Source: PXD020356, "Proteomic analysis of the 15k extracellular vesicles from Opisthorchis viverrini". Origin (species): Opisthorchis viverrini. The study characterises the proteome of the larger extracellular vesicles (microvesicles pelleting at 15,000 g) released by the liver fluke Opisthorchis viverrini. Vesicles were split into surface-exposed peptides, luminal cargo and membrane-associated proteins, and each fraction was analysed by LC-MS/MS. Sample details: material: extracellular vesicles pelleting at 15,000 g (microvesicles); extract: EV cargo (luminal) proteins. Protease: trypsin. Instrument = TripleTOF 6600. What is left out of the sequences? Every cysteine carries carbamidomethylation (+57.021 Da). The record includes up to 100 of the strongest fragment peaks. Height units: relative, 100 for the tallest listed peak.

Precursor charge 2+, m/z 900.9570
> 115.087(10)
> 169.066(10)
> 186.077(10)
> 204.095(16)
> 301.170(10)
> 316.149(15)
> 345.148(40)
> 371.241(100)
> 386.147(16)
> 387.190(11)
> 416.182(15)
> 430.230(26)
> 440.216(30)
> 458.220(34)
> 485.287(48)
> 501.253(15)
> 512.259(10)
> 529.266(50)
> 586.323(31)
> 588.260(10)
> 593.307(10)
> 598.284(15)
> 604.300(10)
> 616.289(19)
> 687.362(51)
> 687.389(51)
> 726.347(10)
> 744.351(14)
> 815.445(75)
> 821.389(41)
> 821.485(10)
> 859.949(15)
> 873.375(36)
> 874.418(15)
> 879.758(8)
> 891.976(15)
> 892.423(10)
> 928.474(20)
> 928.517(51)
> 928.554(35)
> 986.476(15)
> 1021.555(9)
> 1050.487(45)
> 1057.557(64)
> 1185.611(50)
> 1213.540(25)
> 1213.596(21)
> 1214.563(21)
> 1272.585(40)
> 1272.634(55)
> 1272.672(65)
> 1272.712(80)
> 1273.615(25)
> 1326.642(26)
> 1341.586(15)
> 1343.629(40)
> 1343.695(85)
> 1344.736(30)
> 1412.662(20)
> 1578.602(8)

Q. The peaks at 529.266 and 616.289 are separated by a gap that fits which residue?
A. Observed 87.023, residue mass 87.032, matched to serine (S).

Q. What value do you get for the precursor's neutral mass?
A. 1799.899 Da, i.e. (m/z − 1.00728) × 2.

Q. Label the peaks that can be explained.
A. 371.241 [y3] | 485.287 [y4] | 586.323 [y5] | 687.389 [y6] | 815.445 [y7] | 928.517 [y8] | 1057.557 [y9] | 1185.611 [y10] | 593.307 [y10^2] | 1272.672 [y11] | 1343.695 [y12] | 458.220 [b5] | 529.266 [b6] | 616.289 [b7] | 744.351 [b8] | 986.476 [b10] | 1326.642 [y12-NH3] | 440.216 [b5-H2O] | 598.284 [b7-H2O] | 726.347 [b8-H2O] | 1412.662 [b14-H2O] | 115.087 [a2] | 430.230 [a5] | 316.149 [SDI internal]

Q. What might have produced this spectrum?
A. AASDIASQELQTTNPVR
Estimated probability: 99%